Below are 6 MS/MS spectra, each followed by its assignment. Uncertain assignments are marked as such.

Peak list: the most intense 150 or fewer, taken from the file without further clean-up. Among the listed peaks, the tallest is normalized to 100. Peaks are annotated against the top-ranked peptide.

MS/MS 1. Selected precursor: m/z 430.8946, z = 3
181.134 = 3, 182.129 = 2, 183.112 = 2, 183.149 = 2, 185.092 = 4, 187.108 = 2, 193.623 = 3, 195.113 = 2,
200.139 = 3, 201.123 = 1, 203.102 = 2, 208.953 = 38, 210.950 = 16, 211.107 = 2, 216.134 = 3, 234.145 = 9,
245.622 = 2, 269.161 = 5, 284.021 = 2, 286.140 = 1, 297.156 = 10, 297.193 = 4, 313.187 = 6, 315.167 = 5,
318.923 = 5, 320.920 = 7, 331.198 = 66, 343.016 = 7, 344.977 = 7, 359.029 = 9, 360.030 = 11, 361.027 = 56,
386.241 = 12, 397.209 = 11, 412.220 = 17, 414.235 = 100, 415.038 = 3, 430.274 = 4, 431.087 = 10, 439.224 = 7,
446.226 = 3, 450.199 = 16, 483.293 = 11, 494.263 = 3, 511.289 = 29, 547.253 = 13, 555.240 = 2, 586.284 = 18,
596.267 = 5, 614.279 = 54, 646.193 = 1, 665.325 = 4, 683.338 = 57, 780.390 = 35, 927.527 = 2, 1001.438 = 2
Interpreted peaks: 234.145 y2 +SK; 331.198 y3 +P; 446.226 y4 +D; 586.284 y6 +S[Dehydrated]A; 683.338 y7 +P; 780.390 y8 +P; 439.224 y9^2 +P; 200.139 b2 +KA; 315.167 b3 +D; 414.235 b4 +V; 511.289 b5 +P; 216.134 y2-H2O; 313.187 y3-H2O; 665.325 y7-H2O; 182.129 b2-H2O; 183.112 b2-NH3; 297.156 b3-H2O; 397.209 b4-NH3; 494.263 b5-NH3; 386.241 a4; 483.293 a5; 185.092 int(PS); 195.113 int(PP); 286.140 int(ADV); 450.199 int(PPS[Dehydrated]AD); 547.253 int(PPPS[Dehydrated]AD)
Proposed peptide: KADVPPPS[Dehydrated]ADPSK - medium; alternatively KADVPPPSAD[Dehydrated]PSK - very low
The doubt is over which residue is modified.

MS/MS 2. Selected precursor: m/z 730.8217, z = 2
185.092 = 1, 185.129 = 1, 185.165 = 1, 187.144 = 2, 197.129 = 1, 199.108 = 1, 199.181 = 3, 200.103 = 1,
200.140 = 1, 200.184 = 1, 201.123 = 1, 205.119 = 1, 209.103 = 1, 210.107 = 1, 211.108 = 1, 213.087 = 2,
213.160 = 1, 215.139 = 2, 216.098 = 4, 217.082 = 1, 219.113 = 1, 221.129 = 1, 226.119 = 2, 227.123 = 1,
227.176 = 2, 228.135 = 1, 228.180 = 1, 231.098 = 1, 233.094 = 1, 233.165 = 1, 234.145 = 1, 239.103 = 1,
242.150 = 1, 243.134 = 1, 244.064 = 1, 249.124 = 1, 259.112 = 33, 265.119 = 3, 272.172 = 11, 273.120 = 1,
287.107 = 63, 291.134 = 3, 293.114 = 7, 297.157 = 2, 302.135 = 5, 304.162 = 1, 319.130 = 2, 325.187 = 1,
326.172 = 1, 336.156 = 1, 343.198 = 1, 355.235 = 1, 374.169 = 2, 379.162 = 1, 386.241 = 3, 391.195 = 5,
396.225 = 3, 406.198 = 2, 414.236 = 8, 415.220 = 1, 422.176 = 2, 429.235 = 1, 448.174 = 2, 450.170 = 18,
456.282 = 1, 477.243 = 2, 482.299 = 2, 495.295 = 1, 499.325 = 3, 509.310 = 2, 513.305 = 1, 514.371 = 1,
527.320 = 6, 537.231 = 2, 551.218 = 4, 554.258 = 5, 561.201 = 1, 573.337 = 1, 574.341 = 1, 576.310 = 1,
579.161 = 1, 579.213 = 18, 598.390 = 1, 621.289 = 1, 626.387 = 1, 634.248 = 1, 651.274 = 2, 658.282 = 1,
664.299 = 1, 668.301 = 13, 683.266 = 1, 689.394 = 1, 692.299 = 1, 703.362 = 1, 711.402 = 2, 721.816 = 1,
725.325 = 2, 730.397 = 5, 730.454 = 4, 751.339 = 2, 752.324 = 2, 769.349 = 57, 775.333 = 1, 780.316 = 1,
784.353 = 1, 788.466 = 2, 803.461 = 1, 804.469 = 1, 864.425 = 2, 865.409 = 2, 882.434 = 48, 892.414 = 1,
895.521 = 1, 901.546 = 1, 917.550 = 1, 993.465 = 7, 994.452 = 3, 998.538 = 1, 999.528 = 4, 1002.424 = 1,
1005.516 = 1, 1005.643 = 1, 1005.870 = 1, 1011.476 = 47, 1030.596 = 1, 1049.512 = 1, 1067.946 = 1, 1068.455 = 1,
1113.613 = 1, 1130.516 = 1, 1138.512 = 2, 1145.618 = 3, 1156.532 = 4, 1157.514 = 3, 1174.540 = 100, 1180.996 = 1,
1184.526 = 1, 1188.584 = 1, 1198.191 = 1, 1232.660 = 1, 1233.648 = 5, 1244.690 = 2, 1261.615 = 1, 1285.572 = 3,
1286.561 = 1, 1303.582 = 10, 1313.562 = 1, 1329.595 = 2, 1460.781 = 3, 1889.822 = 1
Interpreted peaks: 304.162 y2 +ER; 391.195 y3 +S; 554.258 y4 +Y; 668.301 y5 +N; 769.349 y6 +T; 882.434 y7 +I; 1011.476 y8 +E; 1174.540 y9 +Y; 1303.582 y10 +E; 287.107 b2 +[Delta:H(2)C(2)]-ME; 450.170 b3 +Y; 579.213 b4 +E; 692.299 b5 +I; 374.169 y3-NH3; 537.231 y4-NH3; 651.274 y5-NH3; 751.339 y6-H2O; 752.324 y6-NH3; 864.425 y7-H2O; 865.409 y7-NH3; 993.465 y8-H2O; 994.452 y8-NH3; 1156.532 y9-H2O; 1157.514 y9-NH3; 1285.572 y10-H2O; 561.201 b4-H2O; 775.333 b6-H2O; 259.112 a2; 422.176 a3; 551.218 a4; 664.299 a5; 721.816 prec-H2O^2; 187.144 int(IT-CO); 197.129 int(IT-H2O); 215.139 int(IT); 216.098 int(TN); 217.082 int(SE); 243.134 int(EI); 265.119 int(EY-CO); 293.114 int(EY); 379.162 int(TNY); 406.198 int(YEI)
Proposed peptide: [Delta:H(2)C(2)]-MEYEITNYSER - fairly high

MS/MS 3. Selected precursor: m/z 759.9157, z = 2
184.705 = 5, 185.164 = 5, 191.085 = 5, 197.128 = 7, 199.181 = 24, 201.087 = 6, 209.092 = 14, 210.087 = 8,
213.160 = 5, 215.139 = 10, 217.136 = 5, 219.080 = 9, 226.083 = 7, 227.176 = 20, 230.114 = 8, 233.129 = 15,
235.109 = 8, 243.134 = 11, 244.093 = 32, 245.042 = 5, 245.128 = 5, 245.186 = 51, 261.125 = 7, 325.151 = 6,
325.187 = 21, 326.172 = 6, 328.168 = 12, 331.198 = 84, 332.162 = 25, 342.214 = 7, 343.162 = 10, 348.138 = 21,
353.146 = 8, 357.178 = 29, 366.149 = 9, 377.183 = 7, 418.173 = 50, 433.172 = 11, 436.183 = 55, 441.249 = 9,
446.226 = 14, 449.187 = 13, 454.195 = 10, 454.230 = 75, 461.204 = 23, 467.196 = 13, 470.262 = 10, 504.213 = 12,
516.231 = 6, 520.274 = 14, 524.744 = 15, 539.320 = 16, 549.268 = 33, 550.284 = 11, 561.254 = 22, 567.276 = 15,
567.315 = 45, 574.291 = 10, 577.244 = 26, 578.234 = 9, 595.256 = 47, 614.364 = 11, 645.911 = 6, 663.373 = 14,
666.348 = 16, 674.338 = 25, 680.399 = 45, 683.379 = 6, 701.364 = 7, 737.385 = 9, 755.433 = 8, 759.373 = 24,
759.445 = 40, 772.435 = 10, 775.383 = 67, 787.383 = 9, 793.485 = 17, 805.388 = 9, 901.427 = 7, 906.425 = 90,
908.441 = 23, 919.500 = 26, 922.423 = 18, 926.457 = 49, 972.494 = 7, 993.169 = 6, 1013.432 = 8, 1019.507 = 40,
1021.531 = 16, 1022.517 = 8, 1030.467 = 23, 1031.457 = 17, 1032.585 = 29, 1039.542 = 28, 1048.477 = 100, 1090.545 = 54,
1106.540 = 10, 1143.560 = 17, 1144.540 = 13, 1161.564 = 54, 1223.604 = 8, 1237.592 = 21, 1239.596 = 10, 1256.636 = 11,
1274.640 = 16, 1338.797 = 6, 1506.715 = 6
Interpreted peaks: 245.186 y2 +IL; 219.080 b2 +MS; 366.149 b3 +F; 467.196 b4 +T; 595.256 b5 +Q; 805.388 b7 +PI; 1048.477 b9 +NE; 1161.564 b10 +I; 1274.640 b11 +L; 227.176 y2-H2O; 348.138 b3-H2O; 449.187 b4-H2O; 577.244 b5-H2O; 578.234 b5-NH3; 787.383 b7-H2O; 901.427 b8-H2O; 1030.467 b9-H2O; 1031.457 b9-NH3; 1143.560 b10-H2O; 1144.540 b10-NH3; 1256.636 b11-H2O; 191.085 a2; 325.187 int(PIN); 357.178 int(INE); 377.183 int(FTQ); 454.230 int(PINE); 470.262 int(INEI); 567.315 int(PINEI); 680.399 int(PINEIL)
Proposed peptide: MSFTQPINEILIL - high

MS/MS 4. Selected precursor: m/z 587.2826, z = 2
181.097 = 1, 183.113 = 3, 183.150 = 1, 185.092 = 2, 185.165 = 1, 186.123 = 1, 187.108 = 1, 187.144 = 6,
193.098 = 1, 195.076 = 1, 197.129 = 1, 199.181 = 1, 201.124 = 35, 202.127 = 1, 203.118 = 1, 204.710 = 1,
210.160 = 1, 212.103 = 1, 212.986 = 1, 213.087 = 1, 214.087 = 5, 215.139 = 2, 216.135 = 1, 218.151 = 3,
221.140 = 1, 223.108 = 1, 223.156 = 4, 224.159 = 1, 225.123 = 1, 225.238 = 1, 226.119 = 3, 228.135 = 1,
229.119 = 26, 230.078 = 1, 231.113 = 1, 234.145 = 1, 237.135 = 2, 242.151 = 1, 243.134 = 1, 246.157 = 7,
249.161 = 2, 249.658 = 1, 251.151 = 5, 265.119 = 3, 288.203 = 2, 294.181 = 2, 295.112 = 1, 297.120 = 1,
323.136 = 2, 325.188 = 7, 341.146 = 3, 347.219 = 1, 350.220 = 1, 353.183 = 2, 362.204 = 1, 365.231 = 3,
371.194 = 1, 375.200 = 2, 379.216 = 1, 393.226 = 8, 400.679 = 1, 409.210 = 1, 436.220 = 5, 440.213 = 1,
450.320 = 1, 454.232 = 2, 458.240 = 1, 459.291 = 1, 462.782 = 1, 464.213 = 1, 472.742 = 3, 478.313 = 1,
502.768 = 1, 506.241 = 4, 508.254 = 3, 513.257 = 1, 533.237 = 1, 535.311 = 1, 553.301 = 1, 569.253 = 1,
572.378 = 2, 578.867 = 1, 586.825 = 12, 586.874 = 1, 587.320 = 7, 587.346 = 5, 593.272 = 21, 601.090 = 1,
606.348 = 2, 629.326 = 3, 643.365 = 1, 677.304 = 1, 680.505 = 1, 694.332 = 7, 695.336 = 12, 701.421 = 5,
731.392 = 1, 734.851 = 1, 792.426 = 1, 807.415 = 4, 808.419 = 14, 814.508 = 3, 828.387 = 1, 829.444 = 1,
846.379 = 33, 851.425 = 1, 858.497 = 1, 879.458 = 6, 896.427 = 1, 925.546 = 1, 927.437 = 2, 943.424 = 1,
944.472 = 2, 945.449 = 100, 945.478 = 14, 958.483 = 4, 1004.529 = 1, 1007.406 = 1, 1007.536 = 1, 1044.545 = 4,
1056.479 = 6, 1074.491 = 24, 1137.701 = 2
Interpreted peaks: 246.157 y2 +AR; 375.200 y3 +E; 506.241 y4 +M; 593.272 y5 +S; 846.379 y8 +N[Ammonia-loss]GV; 945.449 y9 +V; 1074.491 y10 +E; 229.119 b2 +VE; 927.437 y9-H2O; 1056.479 y10-H2O; 464.213 b5-H2O; 201.124 a2; 187.108 int(VS); 341.146 int(N[Ammonia-loss]GVS); 353.183 int(VN[Ammonia-loss]GV); 202.127 a2 isotope
Proposed peptide: VEVN[Ammonia-loss]GVSMEAR - medium

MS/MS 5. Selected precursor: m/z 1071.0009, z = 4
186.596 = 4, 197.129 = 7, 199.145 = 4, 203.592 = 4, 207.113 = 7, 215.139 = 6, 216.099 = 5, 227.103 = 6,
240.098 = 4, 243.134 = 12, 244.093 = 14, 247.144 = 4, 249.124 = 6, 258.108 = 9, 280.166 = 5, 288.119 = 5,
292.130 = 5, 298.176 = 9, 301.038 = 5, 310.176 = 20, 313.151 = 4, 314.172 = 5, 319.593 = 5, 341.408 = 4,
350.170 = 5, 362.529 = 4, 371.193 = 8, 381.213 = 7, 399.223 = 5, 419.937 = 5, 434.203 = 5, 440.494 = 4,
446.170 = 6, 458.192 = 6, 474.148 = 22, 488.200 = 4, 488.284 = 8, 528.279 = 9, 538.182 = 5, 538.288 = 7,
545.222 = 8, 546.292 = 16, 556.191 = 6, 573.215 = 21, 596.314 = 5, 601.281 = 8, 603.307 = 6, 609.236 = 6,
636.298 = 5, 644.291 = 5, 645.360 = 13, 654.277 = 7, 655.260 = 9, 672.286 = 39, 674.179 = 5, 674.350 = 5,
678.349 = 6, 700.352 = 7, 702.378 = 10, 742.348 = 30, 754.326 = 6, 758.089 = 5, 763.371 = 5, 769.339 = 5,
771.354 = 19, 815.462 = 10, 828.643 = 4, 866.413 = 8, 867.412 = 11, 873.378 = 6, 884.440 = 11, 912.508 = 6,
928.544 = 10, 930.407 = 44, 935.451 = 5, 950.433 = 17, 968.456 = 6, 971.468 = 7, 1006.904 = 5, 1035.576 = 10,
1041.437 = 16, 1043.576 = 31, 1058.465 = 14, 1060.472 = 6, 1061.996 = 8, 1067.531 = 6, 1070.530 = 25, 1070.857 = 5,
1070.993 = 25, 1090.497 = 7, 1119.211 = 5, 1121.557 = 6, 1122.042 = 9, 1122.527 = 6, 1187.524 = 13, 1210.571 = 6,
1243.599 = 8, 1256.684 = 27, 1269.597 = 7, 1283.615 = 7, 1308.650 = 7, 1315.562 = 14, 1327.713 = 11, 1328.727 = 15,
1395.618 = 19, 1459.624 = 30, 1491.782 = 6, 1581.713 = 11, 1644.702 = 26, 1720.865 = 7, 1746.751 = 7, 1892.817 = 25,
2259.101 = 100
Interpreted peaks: 310.176 y2 +YK; 538.288 y4 +DL; 742.348 y6 +GM[Oxidation]; 873.378 y7 +M; 930.407 y8 +G; 1058.465 y9 +Q; 1315.562 y11 +QE; 1459.624 y13 +GS; 1644.702 y15 +GQ; 1892.817 y17 +FT; 244.093 b2 +NE; 474.148 b4 +DD; 573.215 b5 +V; 672.286 b6 +V; 771.354 b7 +V; 884.440 b8 +L; 678.349 y6-CH4SO; 866.413 y8-CH4SO; 1041.437 y9-NH3; 1395.618 y13-CH4SO; 556.191 b5-NH3; 654.277 b6-H2O; 655.260 b6-NH3; 754.326 b7-NH3; 867.412 b8-NH3; 968.456 b9-NH3; 216.099 a2; 545.222 a5; 644.291 a6; 240.098 int(GEA-H2O); 258.108 int(GEA); 280.166 int(PVT-H2O); 288.119 int(TGE); 298.176 int(PVT); 314.172 int(DVV); 350.170 int(TTF); 371.193 int(IEQ); 399.223 int(PVTT); 434.203 int(FTGQ); 446.170 int(EQGM); 546.292 int(PVTTF); 645.360 int(PVTTFV)
Proposed peptide: NEDDVVVLTGEAEIEQPVTTFVFTGQGSQEQGMGM[Oxidation]DLYK with an M+3 precursor - medium; alternatively NEDDVVVLTGEAEIEQ[Deamidated]PVTTFVFTGQGSQEQGMGM[Oxidation]DLYK with an M+2 precursor - very low
Either deamidation, or the instrument picked a heavier isotope.

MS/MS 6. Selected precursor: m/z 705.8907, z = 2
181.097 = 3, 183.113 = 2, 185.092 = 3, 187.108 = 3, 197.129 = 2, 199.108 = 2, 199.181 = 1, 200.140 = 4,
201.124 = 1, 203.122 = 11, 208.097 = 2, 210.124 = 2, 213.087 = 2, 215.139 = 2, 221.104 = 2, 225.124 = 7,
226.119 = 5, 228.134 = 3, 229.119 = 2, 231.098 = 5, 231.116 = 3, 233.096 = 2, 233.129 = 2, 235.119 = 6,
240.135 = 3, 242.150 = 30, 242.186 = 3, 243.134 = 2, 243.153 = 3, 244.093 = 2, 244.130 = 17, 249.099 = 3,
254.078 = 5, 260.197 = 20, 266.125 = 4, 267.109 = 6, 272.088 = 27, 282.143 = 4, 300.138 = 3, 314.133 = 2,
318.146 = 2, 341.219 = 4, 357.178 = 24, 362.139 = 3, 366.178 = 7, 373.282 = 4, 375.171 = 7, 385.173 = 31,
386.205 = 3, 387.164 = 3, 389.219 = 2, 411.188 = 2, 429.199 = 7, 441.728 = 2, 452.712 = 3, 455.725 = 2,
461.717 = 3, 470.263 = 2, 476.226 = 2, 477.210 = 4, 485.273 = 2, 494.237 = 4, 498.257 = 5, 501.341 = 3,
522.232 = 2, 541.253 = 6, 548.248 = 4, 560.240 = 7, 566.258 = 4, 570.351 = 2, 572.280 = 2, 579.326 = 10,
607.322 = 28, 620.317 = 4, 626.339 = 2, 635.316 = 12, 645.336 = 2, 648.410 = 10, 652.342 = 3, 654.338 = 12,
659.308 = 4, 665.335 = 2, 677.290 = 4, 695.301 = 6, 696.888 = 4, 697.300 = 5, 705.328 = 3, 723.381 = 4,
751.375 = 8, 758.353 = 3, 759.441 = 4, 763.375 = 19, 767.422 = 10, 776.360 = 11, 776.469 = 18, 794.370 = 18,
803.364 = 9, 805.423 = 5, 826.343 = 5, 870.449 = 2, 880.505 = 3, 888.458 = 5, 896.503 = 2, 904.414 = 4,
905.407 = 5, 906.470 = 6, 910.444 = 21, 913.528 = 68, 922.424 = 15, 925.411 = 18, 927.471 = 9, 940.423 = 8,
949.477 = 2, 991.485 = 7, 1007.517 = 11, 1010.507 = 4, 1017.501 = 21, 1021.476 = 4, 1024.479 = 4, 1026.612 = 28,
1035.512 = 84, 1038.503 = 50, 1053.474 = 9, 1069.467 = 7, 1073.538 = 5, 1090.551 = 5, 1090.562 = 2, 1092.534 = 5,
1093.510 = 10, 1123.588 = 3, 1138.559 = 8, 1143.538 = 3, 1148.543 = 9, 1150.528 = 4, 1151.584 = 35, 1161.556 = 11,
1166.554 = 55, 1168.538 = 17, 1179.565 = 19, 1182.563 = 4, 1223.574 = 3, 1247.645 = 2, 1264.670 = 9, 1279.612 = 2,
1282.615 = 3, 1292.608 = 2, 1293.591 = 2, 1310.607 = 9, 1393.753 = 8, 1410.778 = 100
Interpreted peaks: 260.197 y2 +LK; 373.282 y3 +I; 501.341 y4 +Q; 648.410 y5 +F; 776.469 y6 +Q; 913.528 y7 +H; 1026.612 y8 +L; 570.351 y9^2 +L; 272.088 b2 +[Formyl]-EN; 385.173 b3 +L; 498.257 b4 +L; 635.316 b5 +H; 763.375 b6 +Q; 910.444 b7 +F; 455.725 b7^2; 1038.503 b8 +Q; 1151.584 b9 +I; 1264.670 b10 +L; 242.186 y2-H2O; 759.441 y6-NH3; 896.503 y7-NH3; 254.078 b2-H2O; 1021.476 b8-NH3; 1247.645 b10-NH3; 244.093 a2; 357.178 a3; 470.263 a4; 607.322 a5; 1010.507 a8; 1123.588 a9; 696.888 prec-H2O^2; 1410.778 prec; 341.219 int(NLL); 389.219 int(FQI); 541.253 int(HQFQ)
Proposed peptide: [Formyl]-ENLLHQFQILK - fairly high

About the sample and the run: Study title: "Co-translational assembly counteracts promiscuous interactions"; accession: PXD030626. Sample from Saccharomyces cerevisiae. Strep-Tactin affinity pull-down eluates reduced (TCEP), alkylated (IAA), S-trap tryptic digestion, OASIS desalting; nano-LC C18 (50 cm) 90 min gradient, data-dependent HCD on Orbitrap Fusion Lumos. The enzyme used for digestion was trypsin. Instrument used: Orbitrap Fusion Lumos. Peaks come from MaxQuant's processed lists, in which most multiply charged fragments are given as 1+.